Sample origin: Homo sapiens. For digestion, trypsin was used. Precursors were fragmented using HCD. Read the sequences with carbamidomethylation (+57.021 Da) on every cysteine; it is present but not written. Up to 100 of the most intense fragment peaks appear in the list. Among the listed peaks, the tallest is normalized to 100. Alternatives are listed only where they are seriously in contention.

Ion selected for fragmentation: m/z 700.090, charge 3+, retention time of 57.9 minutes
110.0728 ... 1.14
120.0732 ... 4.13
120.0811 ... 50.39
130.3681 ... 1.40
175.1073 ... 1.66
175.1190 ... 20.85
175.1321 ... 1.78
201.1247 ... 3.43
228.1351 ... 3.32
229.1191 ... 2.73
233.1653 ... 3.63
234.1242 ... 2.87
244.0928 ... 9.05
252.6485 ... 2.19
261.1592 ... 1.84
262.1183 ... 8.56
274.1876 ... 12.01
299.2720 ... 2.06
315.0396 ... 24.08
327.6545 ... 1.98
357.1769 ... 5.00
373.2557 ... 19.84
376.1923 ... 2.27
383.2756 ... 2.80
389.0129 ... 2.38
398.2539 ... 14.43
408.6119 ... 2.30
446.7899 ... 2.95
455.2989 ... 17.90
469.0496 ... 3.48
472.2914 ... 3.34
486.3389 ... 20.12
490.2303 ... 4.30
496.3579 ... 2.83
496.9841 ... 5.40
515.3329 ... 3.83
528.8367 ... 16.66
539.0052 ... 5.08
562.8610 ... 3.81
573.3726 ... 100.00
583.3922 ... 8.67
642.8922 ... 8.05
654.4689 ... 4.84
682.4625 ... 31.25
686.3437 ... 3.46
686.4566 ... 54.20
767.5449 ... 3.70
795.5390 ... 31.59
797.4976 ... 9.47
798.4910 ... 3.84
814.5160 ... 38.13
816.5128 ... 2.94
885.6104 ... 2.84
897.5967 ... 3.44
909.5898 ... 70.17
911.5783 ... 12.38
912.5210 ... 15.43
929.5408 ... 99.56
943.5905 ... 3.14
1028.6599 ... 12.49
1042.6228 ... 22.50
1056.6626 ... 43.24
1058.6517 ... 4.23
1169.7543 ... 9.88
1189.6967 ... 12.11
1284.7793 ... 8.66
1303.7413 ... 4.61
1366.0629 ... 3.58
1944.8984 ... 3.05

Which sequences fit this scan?
LLRISVINFLDQLSLVVR, highly likely

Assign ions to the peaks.
120.0811 [imm(F)], 175.1190 [y1], 201.1247 [internal IS], 228.1351 [internal IN], 229.1191 [internal LD], 233.1653 [internal FL-CO], 234.1242 [internal NF-CO], 244.0928 [internal DQ], 261.1592 [internal FL], 262.1183 [internal NF], 274.1876 [y2], 357.1769 [internal LDQ], 373.2557 [y3], 383.2756 [b3], 446.7899 [b8-NH3^2+], 455.2989 [b8^2+], 486.3389 [y4], 490.2303 [internal NFLD], 496.3579 [b4], 528.8367 [b9^2+], 573.3726 [y5], 583.3922 [b5], 642.8922 [b11^2+], 654.4689 [a6], 682.4625 [b6], 686.4566 [y6], 795.5390 [b7], 797.4976 [y7-NH3], 814.5160 [y7], 909.5898 [b8], 912.5210 [y8-NH3], 929.5408 [y8], 1028.6599 [a9], 1042.6228 [y9], 1056.6626 [b9], 1169.7543 [b10], 1189.6967 [y10], 1284.7793 [b11], 1303.7413 [y11]

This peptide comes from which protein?
EKC/KEOPS complex subunit LAGE3 (LAGE3, Q14657), residues 115 to 132.

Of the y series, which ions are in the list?
y1, y2, y3, y4, y5, y6, y7, y8, y9, y10 and y11.

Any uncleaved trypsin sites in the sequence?
The count is 1, after R3.